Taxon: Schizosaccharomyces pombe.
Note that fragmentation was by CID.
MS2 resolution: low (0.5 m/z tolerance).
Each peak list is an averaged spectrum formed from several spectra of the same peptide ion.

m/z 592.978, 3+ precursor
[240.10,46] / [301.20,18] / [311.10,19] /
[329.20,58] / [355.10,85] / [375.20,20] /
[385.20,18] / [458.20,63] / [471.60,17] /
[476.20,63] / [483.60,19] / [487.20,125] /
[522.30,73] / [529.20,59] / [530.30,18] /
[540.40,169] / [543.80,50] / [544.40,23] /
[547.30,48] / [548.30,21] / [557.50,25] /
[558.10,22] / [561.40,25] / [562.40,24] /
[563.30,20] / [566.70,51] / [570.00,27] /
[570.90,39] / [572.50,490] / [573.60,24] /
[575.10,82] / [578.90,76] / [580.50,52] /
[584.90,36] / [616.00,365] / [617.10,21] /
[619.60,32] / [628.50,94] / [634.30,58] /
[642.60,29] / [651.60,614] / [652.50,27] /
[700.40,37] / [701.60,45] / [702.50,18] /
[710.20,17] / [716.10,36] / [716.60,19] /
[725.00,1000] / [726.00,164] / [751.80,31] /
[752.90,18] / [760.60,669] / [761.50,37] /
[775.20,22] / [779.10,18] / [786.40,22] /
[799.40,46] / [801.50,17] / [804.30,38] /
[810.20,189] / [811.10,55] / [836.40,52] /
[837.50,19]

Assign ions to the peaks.
725.00  y13^2
760.60  y14^2
651.60  y12^2
572.50  y10^2
616.00  y11^2
810.20  y15^2
540.40  y15^3
487.20  y8^2
628.50  b13^2
522.30  y4
458.20  b5-H2O
476.20  b5
634.30  b7
329.20  b4
836.40  y7
543.80  y9^2
547.30  b6
240.10  b3-H2O
786.40  b9-H2O
548.30  b6 isotope
837.50  y7 isotope

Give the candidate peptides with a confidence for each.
{"GTVAFASGLHGWAFTVR": "99%"}

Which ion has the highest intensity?
The m/z 725.00 peak is y13^2, meaning the last 13 residues (FASGLHGWAFTVR), charge 2+.

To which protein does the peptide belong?
Elongation factor 2 (eft201, O14460), residues 207 to 223.

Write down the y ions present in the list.
y4, y7, y8, y9, y10, y11, y12, y13, y14 and y15.

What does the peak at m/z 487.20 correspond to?
m/z: 487.20 | Ion: y8^2 | Description: the last 8 residues (HGWAFTVR), charge 2+